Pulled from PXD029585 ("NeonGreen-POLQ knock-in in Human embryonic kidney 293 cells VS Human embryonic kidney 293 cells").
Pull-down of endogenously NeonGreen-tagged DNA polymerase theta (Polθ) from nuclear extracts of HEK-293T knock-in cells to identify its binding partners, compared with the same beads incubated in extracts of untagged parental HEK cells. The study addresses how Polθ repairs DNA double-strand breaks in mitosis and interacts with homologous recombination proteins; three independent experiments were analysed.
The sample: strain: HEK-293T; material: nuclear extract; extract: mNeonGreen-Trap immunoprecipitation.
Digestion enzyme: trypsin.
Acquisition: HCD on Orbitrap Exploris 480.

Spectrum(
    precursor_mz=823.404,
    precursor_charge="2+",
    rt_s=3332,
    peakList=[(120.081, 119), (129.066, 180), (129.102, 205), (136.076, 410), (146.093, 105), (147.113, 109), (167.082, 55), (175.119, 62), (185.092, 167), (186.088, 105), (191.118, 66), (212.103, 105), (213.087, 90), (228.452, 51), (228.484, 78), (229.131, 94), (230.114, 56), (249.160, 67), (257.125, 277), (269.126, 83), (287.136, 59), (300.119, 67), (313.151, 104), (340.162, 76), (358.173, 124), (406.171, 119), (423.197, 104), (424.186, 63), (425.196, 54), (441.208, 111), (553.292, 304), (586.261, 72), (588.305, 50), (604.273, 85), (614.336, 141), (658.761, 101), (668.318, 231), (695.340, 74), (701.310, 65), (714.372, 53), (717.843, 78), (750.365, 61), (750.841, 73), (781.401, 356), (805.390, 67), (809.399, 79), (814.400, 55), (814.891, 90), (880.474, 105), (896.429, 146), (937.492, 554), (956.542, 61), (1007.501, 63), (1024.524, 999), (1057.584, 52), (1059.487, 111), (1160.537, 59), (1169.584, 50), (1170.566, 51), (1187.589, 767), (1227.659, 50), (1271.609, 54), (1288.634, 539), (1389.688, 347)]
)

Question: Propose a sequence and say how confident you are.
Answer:
1) AGQTTYSGVIDCFRK 99%

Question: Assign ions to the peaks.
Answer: 147.11 = y1 +K | 553.29 = y4 +CFR | 668.32 = y5 +D | 781.40 = y6 +I | 880.47 = y7 +V | 937.49 = y8 +G | 1024.52 = y9 +S | 1187.59 = y10 +Y | 1288.63 = y11 +T | 1389.69 = y12 +T | 695.34 = y12^2 | 129.07 = b2 +AG | 257.13 = b3 +Q | 358.17 = b4 +T | 129.10 = y1-18 | 1007.50 = y9-17 | 1169.58 = y10-18 | 1170.57 = y10-17 | 1271.61 = y11-17 | 340.16 = b4-18 | 441.21 = b5-18 | 604.27 = b6-18 | 229.13 = a3 | 814.40 = prec-18^2 | 814.89 = prec-17^2 | 186.09 = int GQ | 212.10 = int QT-18 | 230.11 = int QT | 269.13 = int GQT-18 | 287.14 = int GQT | 120.08 = imm(F) | 136.08 = imm(Y)

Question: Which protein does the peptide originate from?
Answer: Electrogenic aspartate/glutamate antiporter SLC25A12, mitochondrial (SLC25A12, O75746), residues 552 to 566 (other genes whose proteins hold it: 1).